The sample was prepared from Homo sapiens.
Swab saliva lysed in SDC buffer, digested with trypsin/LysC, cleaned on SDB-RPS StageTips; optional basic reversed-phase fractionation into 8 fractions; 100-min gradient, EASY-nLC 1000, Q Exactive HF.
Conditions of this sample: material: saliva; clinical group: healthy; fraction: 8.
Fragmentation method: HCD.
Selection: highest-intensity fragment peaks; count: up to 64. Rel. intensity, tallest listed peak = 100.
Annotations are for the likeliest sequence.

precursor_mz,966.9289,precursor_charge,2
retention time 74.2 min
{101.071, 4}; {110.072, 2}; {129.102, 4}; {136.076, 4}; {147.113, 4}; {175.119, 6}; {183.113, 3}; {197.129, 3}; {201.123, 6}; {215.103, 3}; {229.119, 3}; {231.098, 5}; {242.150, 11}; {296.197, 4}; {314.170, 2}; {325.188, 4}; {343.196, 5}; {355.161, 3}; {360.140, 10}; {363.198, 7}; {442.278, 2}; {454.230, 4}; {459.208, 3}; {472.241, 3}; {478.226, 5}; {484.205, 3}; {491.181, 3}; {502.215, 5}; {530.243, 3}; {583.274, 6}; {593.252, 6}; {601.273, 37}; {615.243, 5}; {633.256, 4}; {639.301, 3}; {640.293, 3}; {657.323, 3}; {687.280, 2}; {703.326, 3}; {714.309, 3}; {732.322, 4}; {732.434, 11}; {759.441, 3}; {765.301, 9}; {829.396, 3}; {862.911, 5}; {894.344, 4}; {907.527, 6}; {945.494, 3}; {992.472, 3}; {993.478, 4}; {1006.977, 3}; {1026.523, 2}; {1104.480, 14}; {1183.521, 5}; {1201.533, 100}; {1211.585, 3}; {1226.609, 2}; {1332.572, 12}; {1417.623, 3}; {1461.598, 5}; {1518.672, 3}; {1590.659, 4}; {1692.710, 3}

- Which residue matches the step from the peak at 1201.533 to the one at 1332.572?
  Measured gap 131.039 versus residue mass 131.040: a match to methionine (M).

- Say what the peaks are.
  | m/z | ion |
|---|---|
| 175.12 | y1 |
| 363.20 | y3 |
| 478.23 | y4 |
| 593.25 | y5 |
| 765.30 | y7 |
| 894.34 | y8 |
| 1104.48 | y10 |
| 1201.53 | y11 |
| 1332.57 | y12 |
| 1590.66 | y14 |
| 242.15 | b3 |
| 343.20 | b4 |
| 472.24 | b5 |
| 732.32 | b7 |
| 1183.52 | y11-H2O |
| 325.19 | b4-H2O |
| 454.23 | b5-H2O |
| 583.27 | b6-H2O |
| 714.31 | b7-H2O |
| 183.11 | internal VT-H2O |
| 201.12 | internal VT |
| 231.10 | internal TE |
| 360.14 | internal TEE |
| 459.21 | internal VTEE |
| 491.18 | internal TEEM |

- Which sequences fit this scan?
  - AAVTEEMPPLEGDDDTSR	99%

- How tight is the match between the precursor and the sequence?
  The theoretical m/z is 966.9282, which gives an error of +0.7 ppm.

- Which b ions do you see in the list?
  b3, b4, b5 and b7.

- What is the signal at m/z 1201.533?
  The signal at m/z 1201.533 corresponds to y11, namely the last 11 residues (PPLEGDDDTSR), charge 1+.

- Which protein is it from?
  Putative heat shock protein HSP 90-alpha A4 (HSP90AA4P, Q58FG1), residues 398 to 415; the same sequence is also encoded elsewhere (other genes: 1).